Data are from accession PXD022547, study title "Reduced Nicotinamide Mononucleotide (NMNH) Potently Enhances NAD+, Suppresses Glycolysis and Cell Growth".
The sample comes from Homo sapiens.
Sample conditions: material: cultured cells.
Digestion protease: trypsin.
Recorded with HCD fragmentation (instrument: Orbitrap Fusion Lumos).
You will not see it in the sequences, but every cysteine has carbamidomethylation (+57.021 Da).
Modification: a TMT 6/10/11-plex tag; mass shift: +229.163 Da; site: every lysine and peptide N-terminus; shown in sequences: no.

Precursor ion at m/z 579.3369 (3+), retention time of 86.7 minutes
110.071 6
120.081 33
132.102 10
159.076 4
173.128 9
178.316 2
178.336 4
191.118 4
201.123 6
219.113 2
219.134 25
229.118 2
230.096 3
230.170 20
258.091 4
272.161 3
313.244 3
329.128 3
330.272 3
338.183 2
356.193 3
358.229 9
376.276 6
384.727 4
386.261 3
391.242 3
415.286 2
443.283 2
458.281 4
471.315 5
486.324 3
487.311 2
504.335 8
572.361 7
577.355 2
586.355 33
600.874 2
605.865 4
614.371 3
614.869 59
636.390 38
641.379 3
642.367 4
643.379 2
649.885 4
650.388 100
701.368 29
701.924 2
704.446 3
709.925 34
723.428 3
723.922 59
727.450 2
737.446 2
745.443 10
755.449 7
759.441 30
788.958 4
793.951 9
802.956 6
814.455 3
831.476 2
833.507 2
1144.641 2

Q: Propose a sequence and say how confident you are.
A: QLDDLKGAFASL [0.99]

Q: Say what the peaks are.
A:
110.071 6 ?
120.081 33 imm. F
132.102 10 y1
159.076 4 int AS
173.128 9 ?
178.316 2 ?
178.336 4 ?
191.118 4 int AF-CO
201.123 6 y2-H2O
219.113 2 int AF
219.134 25 y2
229.118 2 int LD
230.096 3 ?
230.170 20 whole tag
258.091 4 ?
272.161 3 y3-H2O
313.244 3 ?
329.128 3 ?
330.272 3 ?
338.183 2 ?
356.193 3 ?
358.229 9 b1
376.276 6 ?
384.727 4 ?
386.261 3 ?
391.242 3 ?
415.286 2 int KG
443.283 2 ?
458.281 4 ?
471.315 5 b2
486.324 3 int KGA
487.311 2 ?
504.335 8 ?
572.361 7 ?
577.355 2 b6-H2O^2
586.355 33 b6^2
600.874 2 ?
605.865 4 b7-H2O^2
614.371 3 ?
614.869 59 b7^2
636.390 38 ?
641.379 3 b8-H2O^2
642.367 4 ?
643.379 2 ?
649.885 4 ?
650.388 100 b8^2
701.368 29 b4
701.924 2 ?
704.446 3 ?
709.925 34 ?
723.428 3 ?
723.922 59 b9^2
727.450 2 ?
737.446 2 ?
745.443 10 ?
755.449 7 ?
759.441 30 b10^2
788.958 4 ?
793.951 9 b11-H2O^2
802.956 6 b11^2
814.455 3 b5
831.476 2 ?
833.507 2 ?
1144.641 2 ?

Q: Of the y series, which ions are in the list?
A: y1 and y2.

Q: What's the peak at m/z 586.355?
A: m/z: 586.355 | Ion: b6^2 | Description: the first 6 residues (QLDDLK), charge 2+

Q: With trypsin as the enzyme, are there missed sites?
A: Missed cleavage count: 1; located after K6.

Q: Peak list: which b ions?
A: b1, b2, b4, b5, b6, b7, b8, b9, b10 and b11.